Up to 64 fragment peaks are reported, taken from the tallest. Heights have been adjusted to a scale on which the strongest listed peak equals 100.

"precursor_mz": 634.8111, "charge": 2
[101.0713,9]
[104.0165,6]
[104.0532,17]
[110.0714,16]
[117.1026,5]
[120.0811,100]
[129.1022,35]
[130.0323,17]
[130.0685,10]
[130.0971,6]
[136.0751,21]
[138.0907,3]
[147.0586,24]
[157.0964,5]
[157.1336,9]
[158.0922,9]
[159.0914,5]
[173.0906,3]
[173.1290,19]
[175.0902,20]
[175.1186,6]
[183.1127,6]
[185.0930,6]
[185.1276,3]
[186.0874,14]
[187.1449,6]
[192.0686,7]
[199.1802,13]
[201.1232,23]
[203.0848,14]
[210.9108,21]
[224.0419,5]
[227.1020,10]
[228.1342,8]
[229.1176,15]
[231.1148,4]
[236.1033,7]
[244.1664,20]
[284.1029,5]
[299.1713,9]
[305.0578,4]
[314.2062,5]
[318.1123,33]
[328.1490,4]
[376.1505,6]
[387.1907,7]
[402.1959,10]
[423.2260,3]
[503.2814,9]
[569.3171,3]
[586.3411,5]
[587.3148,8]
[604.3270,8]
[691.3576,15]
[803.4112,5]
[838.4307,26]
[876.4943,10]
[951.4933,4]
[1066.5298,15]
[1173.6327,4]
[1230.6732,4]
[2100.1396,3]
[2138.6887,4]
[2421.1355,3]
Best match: MADLFSTVQEK
Confidence: 0.99
Formula: C55H89N13O19S; Theoretical neutral mass: 1267.6118 Da; Order not shown by the fragments: M1-A2, V8-K11
Fragment annotation: 120.0811: immonium F; 129.1022: y1-H2O; 318.1123: b3; 838.4307: y7; 175.0902: a2; 104.0532: immonium M; 1066.5298: y9; 691.3576: y6; 203.0848: b2; 503.2814: y4; 101.0713: immonium Q; 604.3270: y5; 587.3148: y5-NH3; 387.1907: y3-NH3

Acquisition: The sample is from Bacillus subtilis subsp. subtilis str. 168. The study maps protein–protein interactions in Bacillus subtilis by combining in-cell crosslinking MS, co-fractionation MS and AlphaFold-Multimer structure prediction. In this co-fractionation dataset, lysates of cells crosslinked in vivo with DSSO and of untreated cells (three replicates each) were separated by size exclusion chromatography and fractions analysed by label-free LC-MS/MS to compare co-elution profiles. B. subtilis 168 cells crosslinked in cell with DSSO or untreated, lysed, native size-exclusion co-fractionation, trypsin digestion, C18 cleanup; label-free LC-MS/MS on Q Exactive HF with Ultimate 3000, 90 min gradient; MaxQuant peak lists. Enzymatic digestion was performed using trypsin.